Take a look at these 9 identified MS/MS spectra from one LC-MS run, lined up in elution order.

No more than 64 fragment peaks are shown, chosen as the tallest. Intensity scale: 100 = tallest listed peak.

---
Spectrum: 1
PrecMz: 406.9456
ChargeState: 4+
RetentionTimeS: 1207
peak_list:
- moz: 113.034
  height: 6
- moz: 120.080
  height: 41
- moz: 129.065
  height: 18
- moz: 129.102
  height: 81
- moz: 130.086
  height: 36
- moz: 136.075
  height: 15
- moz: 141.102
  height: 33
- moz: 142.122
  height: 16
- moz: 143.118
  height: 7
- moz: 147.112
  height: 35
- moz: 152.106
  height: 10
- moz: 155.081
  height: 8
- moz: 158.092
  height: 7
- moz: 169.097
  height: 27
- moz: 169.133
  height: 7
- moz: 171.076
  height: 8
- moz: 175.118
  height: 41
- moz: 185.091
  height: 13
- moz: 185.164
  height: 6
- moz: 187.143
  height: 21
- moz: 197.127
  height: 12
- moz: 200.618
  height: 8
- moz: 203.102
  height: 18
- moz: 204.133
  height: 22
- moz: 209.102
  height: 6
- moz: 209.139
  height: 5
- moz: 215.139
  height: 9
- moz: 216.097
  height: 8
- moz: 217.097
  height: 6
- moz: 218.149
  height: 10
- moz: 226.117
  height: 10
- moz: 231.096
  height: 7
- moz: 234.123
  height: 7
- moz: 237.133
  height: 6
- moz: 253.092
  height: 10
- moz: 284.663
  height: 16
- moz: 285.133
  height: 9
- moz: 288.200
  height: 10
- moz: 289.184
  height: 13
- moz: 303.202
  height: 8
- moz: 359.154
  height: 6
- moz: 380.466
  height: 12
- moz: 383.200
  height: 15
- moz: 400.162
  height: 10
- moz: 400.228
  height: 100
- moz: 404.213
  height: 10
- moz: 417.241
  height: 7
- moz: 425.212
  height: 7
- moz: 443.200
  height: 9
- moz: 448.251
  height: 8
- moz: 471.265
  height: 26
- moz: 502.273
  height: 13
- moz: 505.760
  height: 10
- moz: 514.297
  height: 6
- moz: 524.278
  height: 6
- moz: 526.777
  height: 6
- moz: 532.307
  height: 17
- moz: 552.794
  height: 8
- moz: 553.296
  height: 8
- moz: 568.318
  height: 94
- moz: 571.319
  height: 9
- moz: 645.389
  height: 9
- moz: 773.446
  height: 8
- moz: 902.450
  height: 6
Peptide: TNFDHFSAHPAPQR (0.99)
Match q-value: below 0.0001; Residues the ladder does not order: T1-N2, F3-H5, F6-H9, P12-Q13
Peak labels:
Imm-F 120.080
y1-NH3 158.092
y1 175.118
y3²⁺ 200.618
b2 216.097
y5²⁺ 284.663
FDH internal 400.162
y3 400.228
HFSA internal 443.200
y4 471.265
y9²⁺ 505.760
y5 568.318
Further peaks fit a co-eluting peptide: LTTEQIKDAAK, 3+, precursor 406.56. Ions: y1 147.112, b2 215.139, y2 218.149, y3 289.184, y4 404.213, y5 532.307, y6 645.389, y7 773.446

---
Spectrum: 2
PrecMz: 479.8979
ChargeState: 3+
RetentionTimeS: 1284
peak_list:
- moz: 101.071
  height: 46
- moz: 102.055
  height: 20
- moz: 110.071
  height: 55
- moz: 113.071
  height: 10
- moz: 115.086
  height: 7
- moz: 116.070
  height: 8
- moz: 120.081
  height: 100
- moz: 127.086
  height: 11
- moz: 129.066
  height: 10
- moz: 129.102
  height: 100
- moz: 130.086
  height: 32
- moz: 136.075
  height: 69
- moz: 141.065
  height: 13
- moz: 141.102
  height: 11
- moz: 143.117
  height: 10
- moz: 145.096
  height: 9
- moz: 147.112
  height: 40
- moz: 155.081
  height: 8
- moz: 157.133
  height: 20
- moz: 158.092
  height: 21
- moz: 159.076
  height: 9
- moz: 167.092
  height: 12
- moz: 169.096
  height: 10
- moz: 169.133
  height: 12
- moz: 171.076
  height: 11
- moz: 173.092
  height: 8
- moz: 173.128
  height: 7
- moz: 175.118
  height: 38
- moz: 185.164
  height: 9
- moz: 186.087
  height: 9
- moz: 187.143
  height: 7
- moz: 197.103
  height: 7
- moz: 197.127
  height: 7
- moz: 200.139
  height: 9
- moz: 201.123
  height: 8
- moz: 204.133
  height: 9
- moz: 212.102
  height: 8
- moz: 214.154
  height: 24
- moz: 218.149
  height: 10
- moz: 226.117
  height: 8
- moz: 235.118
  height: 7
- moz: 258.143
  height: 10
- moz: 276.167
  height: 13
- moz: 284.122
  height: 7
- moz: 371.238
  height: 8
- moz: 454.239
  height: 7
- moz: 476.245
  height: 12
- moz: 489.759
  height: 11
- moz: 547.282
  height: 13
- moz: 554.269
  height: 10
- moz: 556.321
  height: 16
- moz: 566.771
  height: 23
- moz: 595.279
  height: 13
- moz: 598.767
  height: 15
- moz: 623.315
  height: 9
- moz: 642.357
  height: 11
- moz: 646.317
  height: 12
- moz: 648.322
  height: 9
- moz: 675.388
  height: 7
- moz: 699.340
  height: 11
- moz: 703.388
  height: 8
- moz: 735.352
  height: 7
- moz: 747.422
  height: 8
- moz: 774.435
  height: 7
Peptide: NAINYYSVHDNK (0.90)
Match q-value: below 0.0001; Residues the ladder does not order: N1-A2, I3-Y6, S7-N11
Peak labels:
Imm-H 110.071
y1-H2O 129.102
y1-NH3 130.086
Imm-Y 136.075
y1 147.112
a2 158.092
b2 186.087
y5-NH3 595.279
y6 699.340

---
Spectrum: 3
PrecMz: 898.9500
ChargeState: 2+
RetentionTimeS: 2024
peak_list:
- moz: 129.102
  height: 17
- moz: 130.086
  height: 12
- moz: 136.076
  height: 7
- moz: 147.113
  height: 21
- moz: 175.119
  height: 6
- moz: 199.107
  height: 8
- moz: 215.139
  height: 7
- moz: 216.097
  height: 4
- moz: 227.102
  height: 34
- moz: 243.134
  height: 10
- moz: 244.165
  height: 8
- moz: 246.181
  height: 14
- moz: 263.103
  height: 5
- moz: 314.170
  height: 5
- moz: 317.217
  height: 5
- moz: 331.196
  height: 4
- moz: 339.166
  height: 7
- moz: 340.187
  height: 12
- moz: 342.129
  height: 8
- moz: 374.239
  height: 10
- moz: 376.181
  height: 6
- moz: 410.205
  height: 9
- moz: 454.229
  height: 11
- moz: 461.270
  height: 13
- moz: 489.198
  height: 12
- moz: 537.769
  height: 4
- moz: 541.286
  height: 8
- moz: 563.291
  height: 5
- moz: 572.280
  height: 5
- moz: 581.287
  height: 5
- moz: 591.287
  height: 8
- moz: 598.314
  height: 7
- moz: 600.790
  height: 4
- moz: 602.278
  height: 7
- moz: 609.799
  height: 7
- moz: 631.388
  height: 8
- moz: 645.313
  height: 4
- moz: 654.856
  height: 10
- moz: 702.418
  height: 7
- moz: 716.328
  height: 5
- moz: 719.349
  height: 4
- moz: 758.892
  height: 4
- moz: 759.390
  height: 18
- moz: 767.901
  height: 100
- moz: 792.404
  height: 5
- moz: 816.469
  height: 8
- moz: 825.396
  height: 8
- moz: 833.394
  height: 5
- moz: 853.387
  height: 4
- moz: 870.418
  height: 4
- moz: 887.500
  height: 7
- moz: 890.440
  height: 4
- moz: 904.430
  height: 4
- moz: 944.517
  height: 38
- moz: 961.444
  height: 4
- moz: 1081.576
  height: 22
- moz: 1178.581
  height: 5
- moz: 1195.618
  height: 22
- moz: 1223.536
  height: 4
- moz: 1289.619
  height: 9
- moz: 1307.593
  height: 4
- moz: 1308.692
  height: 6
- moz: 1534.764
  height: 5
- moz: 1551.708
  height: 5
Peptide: FDPEINHGANAGLSGAVK (0.99)
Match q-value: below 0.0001; Residues the ladder does not order: F1-D2, P3-E4
Peak labels:
y1-H2O 129.102
y1-NH3 130.086
y1 147.113
PE-CO internal 199.107
EI-CO internal 215.139
SGA internal 216.097
PE internal 227.102
EI internal 243.134
y2 246.181
b2 263.103
y3 317.217
PEI internal 340.187
DPE internal 342.129
y4 374.239
PEIN internal 454.229
y5 461.270
b4 489.198
y12²⁺ 541.286
PEINH internal 591.287
y13²⁺ 598.314
b5 602.278
y7 631.388
y14²⁺ 654.856
y8 702.418
b6 716.328
y16-H2O²⁺ 758.892
y16-NH3²⁺ 759.390
y16²⁺ 767.901
y9 816.469
b7 853.387
y10 887.500
precursor-NH3²⁺ 890.440
y11 944.517
y12 1081.576
y13-NH3 1178.581
y13 1195.618
b12 1223.536
y14 1308.692
b16 1551.708

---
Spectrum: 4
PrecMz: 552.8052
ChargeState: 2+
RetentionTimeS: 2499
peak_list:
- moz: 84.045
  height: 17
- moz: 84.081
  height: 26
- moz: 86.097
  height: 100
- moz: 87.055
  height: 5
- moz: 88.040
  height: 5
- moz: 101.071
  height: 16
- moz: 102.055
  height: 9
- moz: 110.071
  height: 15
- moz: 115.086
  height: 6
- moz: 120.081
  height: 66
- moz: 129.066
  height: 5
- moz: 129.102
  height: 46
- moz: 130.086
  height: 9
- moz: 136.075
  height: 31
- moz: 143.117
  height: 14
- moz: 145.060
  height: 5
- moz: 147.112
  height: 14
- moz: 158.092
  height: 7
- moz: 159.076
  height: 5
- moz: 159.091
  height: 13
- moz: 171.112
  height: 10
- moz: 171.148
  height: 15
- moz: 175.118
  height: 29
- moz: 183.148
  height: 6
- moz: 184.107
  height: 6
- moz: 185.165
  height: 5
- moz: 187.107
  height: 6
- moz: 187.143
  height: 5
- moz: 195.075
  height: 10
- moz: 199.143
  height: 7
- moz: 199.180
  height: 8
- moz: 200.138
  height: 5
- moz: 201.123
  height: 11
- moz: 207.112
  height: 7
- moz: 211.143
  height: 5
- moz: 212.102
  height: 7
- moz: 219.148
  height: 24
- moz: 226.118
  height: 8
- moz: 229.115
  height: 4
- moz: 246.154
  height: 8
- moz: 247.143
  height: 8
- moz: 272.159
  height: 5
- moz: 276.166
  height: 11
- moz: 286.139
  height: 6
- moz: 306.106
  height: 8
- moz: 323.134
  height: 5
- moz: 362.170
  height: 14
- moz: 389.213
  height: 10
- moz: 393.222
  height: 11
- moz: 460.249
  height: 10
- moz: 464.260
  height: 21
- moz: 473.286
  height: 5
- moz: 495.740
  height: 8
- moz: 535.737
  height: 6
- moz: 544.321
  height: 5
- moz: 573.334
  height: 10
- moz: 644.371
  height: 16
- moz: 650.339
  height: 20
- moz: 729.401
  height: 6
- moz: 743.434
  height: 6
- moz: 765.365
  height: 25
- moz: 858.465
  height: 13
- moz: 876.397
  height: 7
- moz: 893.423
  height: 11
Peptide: VFDVALAGGGAK (0.99)
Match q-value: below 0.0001; Residues the ladder does not order: V1-F2, G8-A11
Peak labels:
Imm-K-NH3 84.081
Imm-L/I 86.097
Imm-D 88.040
Imm-F 120.081
y1-H2O 129.102
y1-NH3 130.086
y1 147.112
y2-H2O 200.138
y2-NH3 201.123
a2 219.148
b2 247.143
DVA internal 286.139
b3 362.170
y5 389.213
y6 460.249
y7 573.334
y8 644.371
y9 743.434
y10 858.465

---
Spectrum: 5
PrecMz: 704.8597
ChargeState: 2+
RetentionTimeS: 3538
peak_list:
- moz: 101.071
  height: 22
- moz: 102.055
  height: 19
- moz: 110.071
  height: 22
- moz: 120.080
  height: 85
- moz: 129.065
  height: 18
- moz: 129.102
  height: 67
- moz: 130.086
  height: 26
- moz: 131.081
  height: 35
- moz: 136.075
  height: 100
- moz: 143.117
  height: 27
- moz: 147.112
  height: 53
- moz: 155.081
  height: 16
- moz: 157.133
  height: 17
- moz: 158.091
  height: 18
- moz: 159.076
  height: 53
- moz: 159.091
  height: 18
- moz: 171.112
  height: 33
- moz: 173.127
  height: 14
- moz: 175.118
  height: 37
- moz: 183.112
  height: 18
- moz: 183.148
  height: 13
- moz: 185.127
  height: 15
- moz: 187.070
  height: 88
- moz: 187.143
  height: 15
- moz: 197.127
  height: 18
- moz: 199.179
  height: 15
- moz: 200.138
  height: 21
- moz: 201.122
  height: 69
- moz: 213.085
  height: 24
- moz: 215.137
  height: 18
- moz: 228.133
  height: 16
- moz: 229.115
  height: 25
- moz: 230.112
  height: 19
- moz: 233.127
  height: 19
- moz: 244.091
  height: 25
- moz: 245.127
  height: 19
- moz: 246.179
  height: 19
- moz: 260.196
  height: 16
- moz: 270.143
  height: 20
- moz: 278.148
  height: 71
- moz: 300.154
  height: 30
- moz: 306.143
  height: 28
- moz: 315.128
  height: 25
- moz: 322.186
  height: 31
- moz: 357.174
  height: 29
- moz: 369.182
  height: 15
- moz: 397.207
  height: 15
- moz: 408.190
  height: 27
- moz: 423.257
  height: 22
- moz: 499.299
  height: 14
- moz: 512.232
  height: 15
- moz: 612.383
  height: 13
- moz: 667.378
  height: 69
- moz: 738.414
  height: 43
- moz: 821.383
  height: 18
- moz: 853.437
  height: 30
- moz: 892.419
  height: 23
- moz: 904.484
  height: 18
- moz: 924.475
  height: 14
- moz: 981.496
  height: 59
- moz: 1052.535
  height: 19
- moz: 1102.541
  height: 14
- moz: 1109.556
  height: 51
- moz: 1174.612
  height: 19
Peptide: DALGAGADAPFYLK (0.99)
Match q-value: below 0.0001; Residues the ladder does not order: D1-A2, P10-F11
Peak labels:
GA-CO internal 101.071
Imm-F 120.080
GA internal 129.065
y1-H2O 129.102
y1-NH3 130.086
Imm-Y 136.075
LG-CO internal 143.117
y1 147.112
AL-CO internal 157.133
a2 159.076
LG internal 171.112
AL internal 185.127
b2 187.070
GAD internal 244.091
PF internal 245.127
y2 260.196
b3 300.154
AGAD internal 315.128
b4 357.174
PFY internal 408.190
y3 423.257
y5 667.378
y6 738.414
y7 853.437
y8 924.475
y9 981.496
y10 1052.535
y11 1109.556

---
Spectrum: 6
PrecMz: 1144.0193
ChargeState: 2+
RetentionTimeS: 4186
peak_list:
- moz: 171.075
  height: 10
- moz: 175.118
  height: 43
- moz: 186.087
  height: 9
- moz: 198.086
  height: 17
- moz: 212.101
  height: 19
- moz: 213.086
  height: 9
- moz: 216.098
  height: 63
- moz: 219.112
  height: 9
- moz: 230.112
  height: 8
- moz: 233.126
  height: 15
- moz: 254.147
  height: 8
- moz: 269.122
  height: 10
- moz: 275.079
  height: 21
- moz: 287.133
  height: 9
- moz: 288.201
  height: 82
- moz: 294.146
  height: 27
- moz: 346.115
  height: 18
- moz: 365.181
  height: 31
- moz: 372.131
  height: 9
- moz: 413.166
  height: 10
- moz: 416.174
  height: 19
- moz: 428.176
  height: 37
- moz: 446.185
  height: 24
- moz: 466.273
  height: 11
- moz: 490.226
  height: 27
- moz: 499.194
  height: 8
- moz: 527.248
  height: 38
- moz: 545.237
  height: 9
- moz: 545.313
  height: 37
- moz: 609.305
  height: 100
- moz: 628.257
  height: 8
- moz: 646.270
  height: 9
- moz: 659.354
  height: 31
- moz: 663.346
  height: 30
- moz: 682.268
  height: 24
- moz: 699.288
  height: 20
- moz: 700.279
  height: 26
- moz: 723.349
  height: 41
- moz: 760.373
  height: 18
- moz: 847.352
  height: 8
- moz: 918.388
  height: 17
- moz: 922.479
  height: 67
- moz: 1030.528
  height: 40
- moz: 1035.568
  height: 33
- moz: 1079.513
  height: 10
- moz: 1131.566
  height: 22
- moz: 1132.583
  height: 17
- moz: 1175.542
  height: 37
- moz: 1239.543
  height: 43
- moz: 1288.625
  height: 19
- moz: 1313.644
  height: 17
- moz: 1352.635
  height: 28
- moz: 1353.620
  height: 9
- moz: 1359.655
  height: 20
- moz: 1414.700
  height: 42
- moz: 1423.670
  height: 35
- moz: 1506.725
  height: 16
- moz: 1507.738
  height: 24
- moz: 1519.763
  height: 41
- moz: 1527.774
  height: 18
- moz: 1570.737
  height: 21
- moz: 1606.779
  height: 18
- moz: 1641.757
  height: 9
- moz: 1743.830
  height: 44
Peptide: NTAEETAFAIC[Carbamidomethyl]ENINPFAM[Oxidation]K (0.99)
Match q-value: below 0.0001; Residues the ladder does not order: N1-T2, E5-T6, E12-I14, P16-F17, M19-K20
Peak labels:
b2-H2O 198.086
b2 216.098
b3-H2O 269.122
b3 287.133
y2 294.146
y3 365.181
b4 416.174
y5 609.305
b6-H2O 628.257
b6 646.270
b7-H2O 699.288
b7-NH3 700.279
y6 723.349
b8-NH3 847.352
b9-NH3 918.388
y9 1079.513
y10-CH4SO 1175.542
y10 1239.543
y11-CH4SO 1288.625
y11 1352.635
y12 1423.670
y13-CH4SO 1506.725
y13-CH4SO 13C 1507.738
y13 1570.737
y14 1641.757

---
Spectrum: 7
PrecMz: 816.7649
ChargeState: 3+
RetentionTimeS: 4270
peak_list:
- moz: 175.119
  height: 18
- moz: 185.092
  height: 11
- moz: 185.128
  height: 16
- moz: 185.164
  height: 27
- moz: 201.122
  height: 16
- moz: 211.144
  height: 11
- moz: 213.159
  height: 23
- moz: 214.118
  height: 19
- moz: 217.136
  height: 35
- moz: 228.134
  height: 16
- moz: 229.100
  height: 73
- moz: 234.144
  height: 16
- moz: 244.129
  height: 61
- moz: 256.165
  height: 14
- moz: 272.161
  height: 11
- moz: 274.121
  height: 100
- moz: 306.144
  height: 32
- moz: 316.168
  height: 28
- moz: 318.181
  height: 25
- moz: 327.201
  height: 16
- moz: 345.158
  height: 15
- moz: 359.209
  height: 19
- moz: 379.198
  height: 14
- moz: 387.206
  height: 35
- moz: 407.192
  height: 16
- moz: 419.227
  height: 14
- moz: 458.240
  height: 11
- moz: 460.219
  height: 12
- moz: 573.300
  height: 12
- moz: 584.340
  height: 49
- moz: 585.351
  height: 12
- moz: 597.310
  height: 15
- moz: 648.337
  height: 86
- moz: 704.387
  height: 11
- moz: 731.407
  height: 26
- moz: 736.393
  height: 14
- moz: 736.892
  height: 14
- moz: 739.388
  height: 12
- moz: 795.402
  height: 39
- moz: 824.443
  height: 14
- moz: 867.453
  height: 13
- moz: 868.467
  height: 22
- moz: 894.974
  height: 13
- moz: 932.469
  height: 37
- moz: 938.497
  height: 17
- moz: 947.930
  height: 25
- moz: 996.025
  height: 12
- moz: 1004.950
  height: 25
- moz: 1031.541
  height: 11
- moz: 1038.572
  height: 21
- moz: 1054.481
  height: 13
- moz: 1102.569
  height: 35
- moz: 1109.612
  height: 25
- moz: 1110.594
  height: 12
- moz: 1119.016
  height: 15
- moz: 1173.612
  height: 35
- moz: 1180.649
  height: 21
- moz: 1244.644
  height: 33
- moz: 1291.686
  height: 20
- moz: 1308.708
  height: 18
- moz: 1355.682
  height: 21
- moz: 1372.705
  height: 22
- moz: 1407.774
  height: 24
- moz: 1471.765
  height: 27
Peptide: AAMLATTGFIVQAAGIHFPGM[Oxidation]LSK (0.99)
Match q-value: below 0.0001; Residues the ladder does not order: A1-M3, G8-I10, G15-I16, P19-L22, S23-K24
Peak labels:
y2 234.144
b3 274.121
TGF internal 306.144
AML internal 316.168
GFI internal 318.181
a4 359.209
b4 387.206
TTGF internal 407.192
TGFI internal 419.227
b5 458.240
y6-CH4SO 584.340
y6 648.337
y14-CH4SO²⁺ 704.387
y7-CH4SO 731.407
y14²⁺ 736.393
y14²⁺ 13C 736.892
y7 795.402
y8-CH4SO 868.467
y17²⁺ 894.974
y8 932.469
y19²⁺ 996.025
y20²⁺ 1031.541
y10-CH4SO 1038.572
y10 1102.569
y11-CH4SO 1109.612
y11 1173.612
y12-CH4SO 1180.649
y12 1244.644
y13-CH4SO 1308.708
y13-NH3 1355.682
y13 1372.705
y14-CH4SO 1407.774
y14 1471.765

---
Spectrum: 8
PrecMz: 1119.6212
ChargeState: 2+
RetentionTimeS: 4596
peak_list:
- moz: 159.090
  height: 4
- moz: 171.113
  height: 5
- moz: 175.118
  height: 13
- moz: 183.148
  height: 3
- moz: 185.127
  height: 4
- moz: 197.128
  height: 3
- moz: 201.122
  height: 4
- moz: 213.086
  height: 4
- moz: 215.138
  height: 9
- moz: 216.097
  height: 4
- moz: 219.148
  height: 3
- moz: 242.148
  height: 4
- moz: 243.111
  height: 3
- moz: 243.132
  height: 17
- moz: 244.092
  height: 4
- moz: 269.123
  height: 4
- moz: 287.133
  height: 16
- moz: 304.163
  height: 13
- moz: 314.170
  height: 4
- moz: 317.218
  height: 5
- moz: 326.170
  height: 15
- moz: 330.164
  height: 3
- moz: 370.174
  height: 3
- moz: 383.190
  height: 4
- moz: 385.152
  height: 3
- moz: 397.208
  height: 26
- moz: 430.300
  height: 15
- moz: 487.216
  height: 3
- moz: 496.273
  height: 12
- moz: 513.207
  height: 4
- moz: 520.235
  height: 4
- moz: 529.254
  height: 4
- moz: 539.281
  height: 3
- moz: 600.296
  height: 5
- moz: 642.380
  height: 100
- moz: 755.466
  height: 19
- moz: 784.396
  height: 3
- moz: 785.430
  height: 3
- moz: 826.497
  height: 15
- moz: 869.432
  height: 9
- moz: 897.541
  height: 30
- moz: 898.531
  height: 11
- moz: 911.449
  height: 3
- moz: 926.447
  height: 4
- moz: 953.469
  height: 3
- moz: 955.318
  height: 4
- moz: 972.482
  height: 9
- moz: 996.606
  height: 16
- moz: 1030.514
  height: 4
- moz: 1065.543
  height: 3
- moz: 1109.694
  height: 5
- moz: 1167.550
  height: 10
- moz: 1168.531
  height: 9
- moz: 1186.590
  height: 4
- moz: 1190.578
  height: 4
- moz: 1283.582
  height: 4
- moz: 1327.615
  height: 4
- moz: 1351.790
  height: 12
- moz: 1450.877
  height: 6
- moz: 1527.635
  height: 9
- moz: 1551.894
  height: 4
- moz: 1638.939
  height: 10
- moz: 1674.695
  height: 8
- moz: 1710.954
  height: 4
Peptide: LEASQASTVQNLVAAIPDLAVK (0.99)
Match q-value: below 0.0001; Residues the ladder does not order: L1-E2, S4-Q5, Q10-N11, P17-D18, A20-K22
Peak labels:
VA internal 171.113
AI internal 185.127
TV internal 201.122
PD internal 213.086
a2 215.138
SQ internal 216.097
VAA internal 242.148
b2 243.132
ASQ-H2O internal 269.123
ASQ internal 287.133
b3 314.170
y3 317.218
IPD internal 326.170
b4-H2O 383.190
AIPD internal 397.208
y4 430.300
PDLAV internal 496.273
b5 529.254
b6 600.296
y6 642.380
y7 755.466
y8 826.497
b9-H2O 869.432
y9 897.541
y10 996.606
y11 1109.694
y13 1351.790
y14 1450.877
y15 1551.894
y16 1638.939

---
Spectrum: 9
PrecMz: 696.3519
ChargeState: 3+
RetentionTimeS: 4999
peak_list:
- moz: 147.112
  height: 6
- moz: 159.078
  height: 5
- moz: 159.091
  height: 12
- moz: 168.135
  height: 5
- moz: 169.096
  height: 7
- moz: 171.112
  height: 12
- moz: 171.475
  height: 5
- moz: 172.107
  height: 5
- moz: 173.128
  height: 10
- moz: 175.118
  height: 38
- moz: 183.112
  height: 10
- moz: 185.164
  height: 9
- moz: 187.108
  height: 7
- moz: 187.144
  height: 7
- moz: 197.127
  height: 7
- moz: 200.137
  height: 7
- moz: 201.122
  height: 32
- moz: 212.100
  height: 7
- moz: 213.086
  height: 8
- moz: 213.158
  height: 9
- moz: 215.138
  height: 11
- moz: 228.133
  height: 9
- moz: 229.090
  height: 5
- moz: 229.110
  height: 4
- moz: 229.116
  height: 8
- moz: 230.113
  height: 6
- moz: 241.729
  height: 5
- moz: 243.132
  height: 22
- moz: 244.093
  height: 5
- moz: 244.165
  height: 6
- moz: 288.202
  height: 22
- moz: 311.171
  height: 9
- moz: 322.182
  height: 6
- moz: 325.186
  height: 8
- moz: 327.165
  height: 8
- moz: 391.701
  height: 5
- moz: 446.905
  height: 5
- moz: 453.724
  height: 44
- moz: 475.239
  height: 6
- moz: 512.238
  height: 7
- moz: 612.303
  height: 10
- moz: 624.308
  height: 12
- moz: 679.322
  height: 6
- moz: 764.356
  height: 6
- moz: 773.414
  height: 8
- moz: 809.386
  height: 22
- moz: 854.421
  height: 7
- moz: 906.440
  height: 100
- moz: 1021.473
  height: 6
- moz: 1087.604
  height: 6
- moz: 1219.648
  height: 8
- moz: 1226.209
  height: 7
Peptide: GDPASALLEVLDPGQNSTFR (0.90)
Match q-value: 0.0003; Residues the ladder does not order: G1-E9, V10-L11, G14-Q15, N16-T18
Peak labels:
PA internal 169.096
y1 175.118
VL-CO internal 185.164
EV-CO internal 201.122
ASA-H2O internal 212.100
DP internal 213.086
VL internal 213.158
LE-CO internal 215.138
EV internal 229.116
ASA internal 230.113
LE internal 243.132
y2 322.182
PASA internal 327.165
y8²⁺ 453.724
y5 624.308
y7 809.386
b9 854.421
y8 906.440
y9 1021.473

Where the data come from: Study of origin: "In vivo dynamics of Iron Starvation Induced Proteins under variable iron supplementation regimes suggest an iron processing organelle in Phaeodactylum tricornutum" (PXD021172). Organism of origin: Phaeodactylum tricornutum. Conditions of this sample: material: cells. enzyme=trypsin. Spectra from Q Exactive Plus.